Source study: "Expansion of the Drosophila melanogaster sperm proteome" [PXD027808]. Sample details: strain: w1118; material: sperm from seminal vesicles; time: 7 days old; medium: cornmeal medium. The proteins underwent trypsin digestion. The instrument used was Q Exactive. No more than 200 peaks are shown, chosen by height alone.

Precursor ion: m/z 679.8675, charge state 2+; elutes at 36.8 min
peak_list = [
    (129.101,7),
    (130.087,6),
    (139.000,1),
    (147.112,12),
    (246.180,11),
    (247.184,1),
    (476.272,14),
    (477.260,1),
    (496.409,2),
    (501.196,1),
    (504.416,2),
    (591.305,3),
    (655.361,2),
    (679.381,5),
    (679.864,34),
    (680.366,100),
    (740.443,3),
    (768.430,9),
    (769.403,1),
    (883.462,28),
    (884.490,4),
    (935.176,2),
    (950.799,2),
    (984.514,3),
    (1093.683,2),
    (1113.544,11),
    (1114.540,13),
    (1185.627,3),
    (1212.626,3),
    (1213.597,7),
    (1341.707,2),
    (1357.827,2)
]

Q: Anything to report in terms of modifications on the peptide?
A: Yes, the following: deamidation on N7.

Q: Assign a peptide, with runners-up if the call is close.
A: RIEQQIN[Deamidated]TEVK, almost certain

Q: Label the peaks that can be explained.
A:
y1-H2O 129.101
y1-NH3 130.087
y1 147.112
y2 246.180
y2 isotope 247.184
y4 476.272
y5 591.305
b5 655.361
precursor 2+ 679.864
a6 740.443
b6 768.430
b7 883.462
b8 984.514
b9 1113.544
b9 isotope 1114.540
b10 1212.626

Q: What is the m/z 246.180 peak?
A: m/z 246.180 is labelled y2, which refers to the last 2 residues (VK), charge 1+.

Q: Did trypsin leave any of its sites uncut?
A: n = 1; after R1.

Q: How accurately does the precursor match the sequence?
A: +0.2 ppm, based on a calculated m/z of 679.8673.